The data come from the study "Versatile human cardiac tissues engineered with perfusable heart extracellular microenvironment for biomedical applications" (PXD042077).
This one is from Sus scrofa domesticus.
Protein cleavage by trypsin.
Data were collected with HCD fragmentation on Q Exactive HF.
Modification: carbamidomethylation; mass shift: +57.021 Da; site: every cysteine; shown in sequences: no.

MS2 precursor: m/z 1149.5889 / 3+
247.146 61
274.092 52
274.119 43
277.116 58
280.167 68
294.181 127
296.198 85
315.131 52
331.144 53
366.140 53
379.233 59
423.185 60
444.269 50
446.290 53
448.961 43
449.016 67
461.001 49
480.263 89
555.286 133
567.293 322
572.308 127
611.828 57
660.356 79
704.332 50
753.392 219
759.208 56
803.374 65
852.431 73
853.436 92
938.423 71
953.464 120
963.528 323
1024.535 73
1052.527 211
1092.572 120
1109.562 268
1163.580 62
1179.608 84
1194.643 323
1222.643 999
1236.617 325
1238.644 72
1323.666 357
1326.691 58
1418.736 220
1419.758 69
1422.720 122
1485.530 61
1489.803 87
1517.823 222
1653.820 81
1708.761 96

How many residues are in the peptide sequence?
Peptide length = 31 residues.

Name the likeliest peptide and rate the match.
- (-17.03)-QLRDVQETVGLPVVFECAVSGSEPISVSWFK (0.99)

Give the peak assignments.
294.181: y2 | 480.263: y3 | 567.293: y4 | 753.392: y6 | 963.528: y8 | 1092.572: y9 | 1179.608: y10 | 1236.617: y11 | 1323.666: y12 | 1422.720: y13 | 1653.820: y15 | 852.431: b7 | 953.464: b8 | 1052.527: b9 | 1109.562: b10 | 555.286: b10(2+) | 1222.643: b11 | 611.828: b11(2+) | 660.356: b12(2+) | 1418.736: b13 | 1517.823: b14 | 1238.644: y23-H2O(2+) | 1194.643: a11 | 247.146: internal-VF | 274.119: internal-SW | 277.116: internal-FE | 296.198: internal-PVV | 331.144: internal-CAV | 572.308: internal-PVVFE

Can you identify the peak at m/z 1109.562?
Identity of m/z 1109.562: b10 - the first 10 residues (QLRDVQETVG), charge 1+.

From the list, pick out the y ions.
y2, y3, y4, y6, y8, y9, y10, y11, y12, y13 and y15.

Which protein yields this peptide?
Titin (A0A480SN35), residues 3529 to 3559; the same sequence is also encoded elsewhere (other genes: 4).

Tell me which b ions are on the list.
b7, b8, b9, b10, b11, b12, b13 and b14.